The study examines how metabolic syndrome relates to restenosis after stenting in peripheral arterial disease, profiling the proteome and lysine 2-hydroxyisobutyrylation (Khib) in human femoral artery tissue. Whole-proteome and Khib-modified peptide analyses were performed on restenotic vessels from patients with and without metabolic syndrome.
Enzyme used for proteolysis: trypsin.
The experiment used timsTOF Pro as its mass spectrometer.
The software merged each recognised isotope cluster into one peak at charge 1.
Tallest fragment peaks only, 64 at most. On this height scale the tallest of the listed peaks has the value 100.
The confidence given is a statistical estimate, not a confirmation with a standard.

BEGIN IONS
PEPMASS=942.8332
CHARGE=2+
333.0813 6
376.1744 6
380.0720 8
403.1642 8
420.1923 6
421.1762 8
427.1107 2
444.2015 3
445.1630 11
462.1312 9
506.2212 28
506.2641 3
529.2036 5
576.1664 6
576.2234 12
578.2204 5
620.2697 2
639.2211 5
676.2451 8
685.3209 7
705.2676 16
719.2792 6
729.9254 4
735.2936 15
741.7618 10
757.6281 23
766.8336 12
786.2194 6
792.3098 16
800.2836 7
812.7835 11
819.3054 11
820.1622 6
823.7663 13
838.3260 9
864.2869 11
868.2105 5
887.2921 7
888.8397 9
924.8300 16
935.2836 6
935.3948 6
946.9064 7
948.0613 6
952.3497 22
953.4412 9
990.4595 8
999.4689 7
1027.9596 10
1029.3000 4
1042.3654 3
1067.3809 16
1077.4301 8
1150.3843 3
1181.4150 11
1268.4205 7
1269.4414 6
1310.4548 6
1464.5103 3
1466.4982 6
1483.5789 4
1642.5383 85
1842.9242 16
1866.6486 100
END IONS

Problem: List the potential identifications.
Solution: LEC[Carbamidomethyl]N[Deamidated]GENDC[Carbamidomethyl]GDNSDER
Confidence: 95%

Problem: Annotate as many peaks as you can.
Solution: b3 at 403.16; internal EC[Carbamidomethyl]N[Deamidated]G at 462.13; y4 at 506.22; y5 at 620.27; y6 at 735.29; y13(2+) at 741.76; y7 at 792.31; b7-H2O at 800.28; y8 at 952.35; y9 at 1067.38; b10 at 1150.38; y10 at 1181.42; y11 at 1310.45; y13-H2O at 1464.51; b13 at 1466.50; y14 at 1642.54

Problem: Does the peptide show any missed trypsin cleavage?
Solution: None.

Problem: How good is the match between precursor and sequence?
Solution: The theoretical value, m/z 942.8340, yields a relative error of -0.8 ppm.